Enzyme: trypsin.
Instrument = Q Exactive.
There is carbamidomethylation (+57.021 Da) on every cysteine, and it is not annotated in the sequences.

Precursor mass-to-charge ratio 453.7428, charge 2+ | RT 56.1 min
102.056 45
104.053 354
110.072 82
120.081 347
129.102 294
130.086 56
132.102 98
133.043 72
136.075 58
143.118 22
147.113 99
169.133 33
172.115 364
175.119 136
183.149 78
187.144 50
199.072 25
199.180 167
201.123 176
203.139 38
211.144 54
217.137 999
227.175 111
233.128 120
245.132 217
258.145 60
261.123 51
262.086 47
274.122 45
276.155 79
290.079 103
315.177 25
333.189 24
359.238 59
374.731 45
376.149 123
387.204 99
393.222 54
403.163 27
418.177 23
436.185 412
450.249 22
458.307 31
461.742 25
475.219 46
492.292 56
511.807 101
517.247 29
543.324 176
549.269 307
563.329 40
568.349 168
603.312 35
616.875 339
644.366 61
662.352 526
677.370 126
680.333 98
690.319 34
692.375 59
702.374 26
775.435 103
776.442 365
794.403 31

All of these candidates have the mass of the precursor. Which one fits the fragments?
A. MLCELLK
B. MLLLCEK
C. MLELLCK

Answer: B, MLLLCEK. Counting the matched b and y ions gives 4 for A, 7 for B and 4 for C.

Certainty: almost certain
Peak assignments:
ion	m/z
y1	147.113
y2	276.155
y3	436.185
y4	549.269
y5	662.352
y6	775.435
b2	245.132
y1-H2O	129.102
y1-NH3	130.086
y2-H2O	258.145
y3-H2O	418.177
a2	217.137
internal LLC	387.204
internal LCE	403.163
immonium E	102.056
immonium M	104.053
immonium C(cam)	133.043